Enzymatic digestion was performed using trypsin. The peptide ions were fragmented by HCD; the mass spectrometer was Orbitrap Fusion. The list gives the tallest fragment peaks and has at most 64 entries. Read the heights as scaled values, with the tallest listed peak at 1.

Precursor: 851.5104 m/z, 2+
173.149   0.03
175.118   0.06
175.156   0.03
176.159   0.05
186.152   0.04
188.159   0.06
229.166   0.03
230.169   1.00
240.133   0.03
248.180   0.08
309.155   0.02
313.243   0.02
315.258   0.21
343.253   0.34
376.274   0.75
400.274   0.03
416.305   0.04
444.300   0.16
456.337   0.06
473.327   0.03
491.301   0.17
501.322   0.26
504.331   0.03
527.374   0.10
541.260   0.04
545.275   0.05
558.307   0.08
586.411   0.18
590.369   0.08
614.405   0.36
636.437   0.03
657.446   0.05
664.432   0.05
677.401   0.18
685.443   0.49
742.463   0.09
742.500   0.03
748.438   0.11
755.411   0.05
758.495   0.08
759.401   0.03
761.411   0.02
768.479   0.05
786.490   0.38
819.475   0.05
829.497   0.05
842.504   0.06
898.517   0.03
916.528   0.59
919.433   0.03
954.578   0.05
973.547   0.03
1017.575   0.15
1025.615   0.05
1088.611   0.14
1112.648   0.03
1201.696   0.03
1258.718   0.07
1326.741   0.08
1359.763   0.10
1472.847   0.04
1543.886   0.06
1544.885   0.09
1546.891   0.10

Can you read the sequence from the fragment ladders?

The precursor m/z of 851.5104 at charge 2+ translates to a neutral mass of 1701.006 Da.

y series, read from the C-terminus, beginning at water plus a proton (19.018):
y1 376.274: +357.256 = K(+229.16)
y2 491.301: +115.027 = D
y3 590.369: +99.068 = V
y4 677.401: +87.032 = S
y5 748.438: +71.037 = A
y6 819.475: +71.037 = A
y7 916.528: +97.053 = P
y8 1017.575: +101.047 = T
y9 1088.611: +71.036 = A
y10 1201.696: +113.085 = L/I
y11 1258.718: +57.022 = G
y12 1359.763: +101.045 = T
End of the y ladder to MH+: 342.25 = L/I with the terminal +229.16

b series, N-terminal end first, starting from the mass of a proton (1.007):
b1 343.253: +342.246 = L/I with the terminal +229.16
b2 444.300: +101.047 = T
b3 501.322: +57.022 = G
b4 614.405: +113.083 = L/I
b5 685.443: +71.038 = A
b6 786.490: +101.047 = T
b8 954.578: +168.088 = a gap, perhaps A + P
b9 1025.615: +71.037 = A
b10 1112.648: +87.033 = S
b12 1326.741: +214.093 = a gap, perhaps D + V
Going from the last b ion to the whole peptide (MH+ minus water): 357.26 = K(+229.16)

We match the spectrum to [TMT6plex]-LTGLATPAASVDK[TMT6plex], calculated mass 1701.008 Da. Caveat: nothing in these steps tells L from I.

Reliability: 99%
Peaks accounted for: whole tag 230.169, int. PAA 240.133, a1 315.258, b1 343.253, y1 376.274, a2 416.305, b2 444.300, a3 473.327, y2 491.301, b3 501.322, int. PAASVD 541.260, a4 586.411, y3 590.369, b4 614.405, a5 657.446, y4 677.401, b5 685.443, y5 748.438, a6 758.495, b6-H2O 768.479, b6 786.490, y6 819.475, p-H2O 2+ 842.504, y7-H2O 898.517, y7 916.528, b8 954.578, y8 1017.575, b9 1025.615, y9 1088.611, b10 1112.648, y10 1201.696, y11 1258.718, b12 1326.741, y12 1359.763